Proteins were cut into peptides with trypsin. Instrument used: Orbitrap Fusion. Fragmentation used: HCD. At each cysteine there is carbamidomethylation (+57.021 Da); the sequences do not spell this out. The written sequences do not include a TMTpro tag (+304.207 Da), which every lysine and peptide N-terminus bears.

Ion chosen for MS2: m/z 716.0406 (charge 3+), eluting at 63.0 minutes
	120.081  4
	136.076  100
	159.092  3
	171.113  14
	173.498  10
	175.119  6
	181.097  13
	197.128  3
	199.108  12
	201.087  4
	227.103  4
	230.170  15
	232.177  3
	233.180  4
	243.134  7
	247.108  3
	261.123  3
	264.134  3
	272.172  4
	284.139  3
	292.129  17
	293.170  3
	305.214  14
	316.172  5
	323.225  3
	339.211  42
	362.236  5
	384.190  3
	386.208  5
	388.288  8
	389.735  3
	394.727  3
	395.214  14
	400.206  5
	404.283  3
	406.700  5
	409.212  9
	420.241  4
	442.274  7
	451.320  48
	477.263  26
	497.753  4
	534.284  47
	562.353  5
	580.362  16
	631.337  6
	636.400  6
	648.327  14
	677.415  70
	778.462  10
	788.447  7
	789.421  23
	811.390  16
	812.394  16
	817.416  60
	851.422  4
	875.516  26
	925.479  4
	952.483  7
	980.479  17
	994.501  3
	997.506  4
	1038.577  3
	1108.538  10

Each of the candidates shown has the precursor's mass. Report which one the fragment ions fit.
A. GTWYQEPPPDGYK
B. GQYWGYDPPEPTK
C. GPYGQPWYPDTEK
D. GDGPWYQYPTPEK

Answer: D (GDGPWYQYPTPEK). How many b and y ions does each candidate match? 2 for A, 5 for B, 3 for C and 15 for D.

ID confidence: 0.99
Matched peaks:
  136.076 immonium Y
  677.415 y3
  817.416 b5
  451.320 y1
  534.284 b3
  339.211 y3 2+
  875.516 y5
  477.263 b2
  789.421 a5
  980.479 b6
  292.129 internal YQ
  580.362 y2
  171.113 internal PT-CO
  305.214 cleaved tag
  181.097 internal PT-H2O
  199.108 internal PT
  1108.538 b7
  778.462 y4
  952.483 a6
  631.337 b4
  562.353 y2-H2O
  362.236 b1
  227.103 internal PE
  284.139 internal PW
  389.735 y4 2+
  159.092 immonium W
  261.123 internal YP
  264.134 internal YQ-CO
  1038.577 y6